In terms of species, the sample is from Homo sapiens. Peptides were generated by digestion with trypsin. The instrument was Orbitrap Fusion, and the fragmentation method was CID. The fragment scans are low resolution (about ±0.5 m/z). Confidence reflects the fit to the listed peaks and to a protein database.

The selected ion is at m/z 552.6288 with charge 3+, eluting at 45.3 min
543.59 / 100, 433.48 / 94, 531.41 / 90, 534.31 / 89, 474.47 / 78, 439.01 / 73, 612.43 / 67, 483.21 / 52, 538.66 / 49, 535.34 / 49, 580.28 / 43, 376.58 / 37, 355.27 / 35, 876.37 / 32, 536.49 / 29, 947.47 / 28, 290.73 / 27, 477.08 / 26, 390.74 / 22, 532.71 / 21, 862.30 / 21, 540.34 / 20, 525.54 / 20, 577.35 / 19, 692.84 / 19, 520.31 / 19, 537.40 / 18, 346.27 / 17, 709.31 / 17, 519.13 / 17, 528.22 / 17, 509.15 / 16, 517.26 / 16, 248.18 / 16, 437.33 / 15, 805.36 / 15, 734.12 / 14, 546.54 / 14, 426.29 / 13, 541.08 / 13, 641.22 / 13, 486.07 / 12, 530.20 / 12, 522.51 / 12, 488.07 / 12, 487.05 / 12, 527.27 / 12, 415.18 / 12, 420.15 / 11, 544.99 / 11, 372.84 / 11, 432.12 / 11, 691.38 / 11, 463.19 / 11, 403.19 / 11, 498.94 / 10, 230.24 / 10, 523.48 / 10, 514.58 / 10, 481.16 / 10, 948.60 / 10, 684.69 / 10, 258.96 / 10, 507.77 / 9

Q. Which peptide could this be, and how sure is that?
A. [+229.1629]-FEK[+42.0106]EAAEM[+15.9949]GK[+229.1629]
P(correct): 0.99

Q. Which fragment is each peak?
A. {"355.27": "y4^2+", "390.74": "y5^2+", "403.19": "b4^2+", "426.29": "y6^2+", "433.48": "y2", "439.01": "b5^2+", "474.47": "b6^2+", "538.66": "b7^2+", "580.28": "y3", "612.43": "b8^2+", "691.38": "y4-H2O", "709.31": "y4", "805.36": "b4", "876.37": "b5", "947.47": "b6", "948.60": "b6 iso1"}